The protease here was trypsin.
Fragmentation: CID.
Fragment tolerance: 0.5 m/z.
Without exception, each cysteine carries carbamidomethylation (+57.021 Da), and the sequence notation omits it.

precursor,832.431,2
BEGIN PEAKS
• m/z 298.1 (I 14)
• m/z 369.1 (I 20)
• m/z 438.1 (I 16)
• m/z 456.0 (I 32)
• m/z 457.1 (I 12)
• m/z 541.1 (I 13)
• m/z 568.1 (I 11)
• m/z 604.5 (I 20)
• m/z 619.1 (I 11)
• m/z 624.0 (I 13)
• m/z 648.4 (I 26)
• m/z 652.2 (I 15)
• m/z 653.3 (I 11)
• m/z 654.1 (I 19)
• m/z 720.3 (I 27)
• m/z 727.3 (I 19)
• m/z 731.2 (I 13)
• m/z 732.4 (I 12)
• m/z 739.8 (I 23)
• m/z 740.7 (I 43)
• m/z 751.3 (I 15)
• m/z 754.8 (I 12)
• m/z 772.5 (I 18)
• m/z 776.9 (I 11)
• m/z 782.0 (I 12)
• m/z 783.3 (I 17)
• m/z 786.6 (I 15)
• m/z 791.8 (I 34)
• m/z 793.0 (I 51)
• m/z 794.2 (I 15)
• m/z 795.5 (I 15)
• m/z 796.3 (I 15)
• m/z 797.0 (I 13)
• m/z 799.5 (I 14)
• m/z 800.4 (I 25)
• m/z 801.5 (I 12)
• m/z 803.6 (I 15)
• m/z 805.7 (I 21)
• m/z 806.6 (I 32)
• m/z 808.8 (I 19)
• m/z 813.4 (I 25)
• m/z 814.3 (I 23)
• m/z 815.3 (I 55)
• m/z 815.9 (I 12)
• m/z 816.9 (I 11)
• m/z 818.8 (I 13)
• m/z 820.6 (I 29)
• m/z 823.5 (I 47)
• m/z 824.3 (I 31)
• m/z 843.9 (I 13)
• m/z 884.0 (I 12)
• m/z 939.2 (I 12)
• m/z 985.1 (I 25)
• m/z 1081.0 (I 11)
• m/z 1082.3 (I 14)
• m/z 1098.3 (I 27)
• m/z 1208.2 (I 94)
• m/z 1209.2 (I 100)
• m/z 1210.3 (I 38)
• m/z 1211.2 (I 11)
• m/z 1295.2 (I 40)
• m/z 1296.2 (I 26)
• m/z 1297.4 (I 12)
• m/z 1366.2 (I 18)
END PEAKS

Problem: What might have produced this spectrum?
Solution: AILASPGDGDLLSSYGK 0.99

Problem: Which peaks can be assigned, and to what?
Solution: 1208.2 -> y12 | 823.5 -> precursor-H2O²⁺ | 740.7 -> y15²⁺ | 1295.2 -> y13 | 456.0 -> b5 | 1296.2 -> y13 M+1 | 369.1 -> b4 | 604.5 -> y12²⁺ | 654.1 -> y6 | 1366.2 -> y14 | 438.1 -> b5-H2O | 298.1 -> b3 | 541.1 -> y5 | 457.1 -> b5 M+1 | 939.2 -> y9 | 782.0 -> b9

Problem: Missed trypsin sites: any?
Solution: None present.

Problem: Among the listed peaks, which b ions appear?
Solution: b3, b4, b5 and b9.

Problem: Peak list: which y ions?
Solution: y5, y6, y9, y12, y13, y14 and y15.

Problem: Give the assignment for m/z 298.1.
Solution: You are looking at b3 at m/z 298.1, which corresponds to the first 3 residues (AIL), charge 1+.